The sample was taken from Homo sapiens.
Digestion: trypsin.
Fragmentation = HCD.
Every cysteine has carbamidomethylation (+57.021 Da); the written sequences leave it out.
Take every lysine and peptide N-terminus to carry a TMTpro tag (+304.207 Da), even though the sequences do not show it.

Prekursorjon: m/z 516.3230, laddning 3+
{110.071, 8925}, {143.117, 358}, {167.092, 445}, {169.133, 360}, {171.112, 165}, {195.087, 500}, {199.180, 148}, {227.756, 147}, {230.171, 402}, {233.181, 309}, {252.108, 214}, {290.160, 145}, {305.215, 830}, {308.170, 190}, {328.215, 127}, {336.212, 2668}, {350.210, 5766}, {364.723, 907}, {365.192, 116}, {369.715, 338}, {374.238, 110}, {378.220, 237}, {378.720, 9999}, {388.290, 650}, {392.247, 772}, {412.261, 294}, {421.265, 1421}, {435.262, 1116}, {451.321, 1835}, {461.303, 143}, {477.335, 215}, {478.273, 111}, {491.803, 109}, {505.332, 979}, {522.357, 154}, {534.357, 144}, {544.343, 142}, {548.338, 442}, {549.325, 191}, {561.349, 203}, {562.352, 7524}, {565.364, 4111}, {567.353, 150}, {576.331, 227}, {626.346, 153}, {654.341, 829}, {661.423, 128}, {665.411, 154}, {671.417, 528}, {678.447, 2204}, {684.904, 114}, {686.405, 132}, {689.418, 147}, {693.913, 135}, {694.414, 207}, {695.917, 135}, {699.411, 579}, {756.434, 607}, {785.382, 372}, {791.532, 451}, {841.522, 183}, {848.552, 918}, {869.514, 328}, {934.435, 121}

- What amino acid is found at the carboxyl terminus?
  Lysine, K.

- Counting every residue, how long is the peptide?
  9 residues.

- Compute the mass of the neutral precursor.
  Neutral mass: 1545.947 Da; formula: (m/z − 1.00728) × 3.

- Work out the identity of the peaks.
  378.720,b5++
110.071,imm. H
562.352,b3+
350.210,b4++
565.364,y2+
678.447,y3+
451.321,y1+
435.262,b6++
505.332,b2+
848.552,y5+
305.215,tag ion
392.247,b1+
756.434,b5+
699.411,b4+
671.417,a4+
195.087,GH internal
791.532,y4+
167.092,GH-CO internal
548.338,y2-NH3+
143.117,LG-CO internal
369.715,b5-H2O++
869.514,b6+
477.335,a2+
252.108,GHG internal
308.170,LGH internal
841.522,a6+
171.112,LG internal
534.357,a3+
544.343,b3-H2O+
661.423,y3-NH3+
365.192,LGHG internal
491.803,b7++

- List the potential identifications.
  SLGHGLINK (99%)

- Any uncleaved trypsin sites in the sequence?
  Count: 0.

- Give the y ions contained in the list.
  y1, y2, y3, y4 and y5.